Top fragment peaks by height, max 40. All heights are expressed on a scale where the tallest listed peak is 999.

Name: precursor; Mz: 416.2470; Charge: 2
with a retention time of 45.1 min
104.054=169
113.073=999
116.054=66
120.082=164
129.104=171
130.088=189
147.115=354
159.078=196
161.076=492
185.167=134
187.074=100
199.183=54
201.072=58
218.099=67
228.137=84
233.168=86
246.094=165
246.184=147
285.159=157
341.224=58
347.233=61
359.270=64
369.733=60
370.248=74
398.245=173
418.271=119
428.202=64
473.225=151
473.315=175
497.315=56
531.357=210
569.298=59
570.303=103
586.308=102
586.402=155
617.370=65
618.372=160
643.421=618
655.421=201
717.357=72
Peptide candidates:
* [+57.0215]-MGLNLVK (0.85)
Modifications: carbamidomethylation on the N-terminus | Error: +13.3 ppm | Cleavages seen: 6 of 6 | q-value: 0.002 | Source protein: Decarboxylating 6-phosphogluconate dehydrogenase (gnd, A0AB35G114) | Residues: 11-17 | Species: Leuconostoc gelidum | Order not shown by the fragments: none
Labelled peaks:
104.05 immonium M
129.10 y1-H2O+
130.09 y1-NH3+
147.12 y1+
161.08 a1+
218.10 a2+
228.14 internal-LN
246.09 b2+
246.18 y2+
285.16 internal-GLN
341.22 internal-LNL
359.27 y3+
398.25 internal-GLNL
473.23 b4+
473.32 y4+
586.31 b5+
586.40 y5+
643.42 y6+

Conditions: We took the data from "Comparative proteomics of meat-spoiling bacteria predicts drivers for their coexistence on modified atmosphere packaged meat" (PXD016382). enzyme=trypsin. These are HCD spectra acquired on Q Exactive HF-X.